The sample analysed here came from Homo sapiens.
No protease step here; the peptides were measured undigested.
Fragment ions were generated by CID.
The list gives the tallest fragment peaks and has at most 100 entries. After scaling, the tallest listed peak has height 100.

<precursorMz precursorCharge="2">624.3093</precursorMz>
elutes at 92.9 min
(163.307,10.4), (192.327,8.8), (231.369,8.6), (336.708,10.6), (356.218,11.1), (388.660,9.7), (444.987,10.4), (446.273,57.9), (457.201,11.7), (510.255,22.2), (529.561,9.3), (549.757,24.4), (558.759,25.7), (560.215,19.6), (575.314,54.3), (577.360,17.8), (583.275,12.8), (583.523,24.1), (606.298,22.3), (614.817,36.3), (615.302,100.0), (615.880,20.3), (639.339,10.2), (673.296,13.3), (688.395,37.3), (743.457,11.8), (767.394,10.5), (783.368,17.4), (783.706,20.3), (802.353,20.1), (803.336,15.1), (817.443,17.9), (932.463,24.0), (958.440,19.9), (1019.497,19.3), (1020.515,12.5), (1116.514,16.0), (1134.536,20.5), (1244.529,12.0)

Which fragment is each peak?
446.273 = y4, 575.314 = y5, 688.395 = y6, 817.443 = y7, 932.463 = y8, 1019.497 = y9, 510.255 = y9++, 1134.536 = y10, 560.215 = b5, 673.296 = b6, 802.353 = b7, 958.440 = b8, 1116.514 = b10, 558.759 = b10++, 549.757 = b10-H2O++, 615.302 = precursor-H2O++

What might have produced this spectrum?
LDSDELERTGI
How sure: confident

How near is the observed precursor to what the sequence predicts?
theoretical_mz=624.3093; error=-0.1 ppm.

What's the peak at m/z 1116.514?
m/z 1116.514 is assigned as b10, that is, the first 10 residues (LDSDELERTG), charge 1+.

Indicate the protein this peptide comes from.
RNA-binding protein 39 (RBM39, Q14498), residues 339 to 349.

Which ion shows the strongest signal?
The peak at m/z 615.302 is precursor-H2O++: the whole peptide after loss of water.